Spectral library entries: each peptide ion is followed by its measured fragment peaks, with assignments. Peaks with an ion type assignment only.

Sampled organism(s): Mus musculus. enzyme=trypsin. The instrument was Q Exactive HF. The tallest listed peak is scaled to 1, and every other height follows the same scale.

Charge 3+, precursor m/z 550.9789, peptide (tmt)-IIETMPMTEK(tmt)
{230.170, 1.00} (cleaved tag)
{315.259, 0.16} (a1)
{343.254, 0.32} (b1)
{376.276, 0.65} (y1)
{456.339, 0.23} (b2)
{487.307, 0.03} (y2-H2O)
{505.318, 0.19} (y2)
{557.386, 0.05} (a3)
{585.381, 0.41} (b3)
{606.365, 0.33} (y3)
{658.434, 0.04} (a4)
{668.418, 0.18} (b4-H2O)
{686.430, 0.28} (b4)
{719.395, 0.05} (y4-H2O)
{737.407, 0.12} (y4)
{817.471, 0.03} (b5)
{834.460, 0.05} (y5)
Chance of being right: 0.99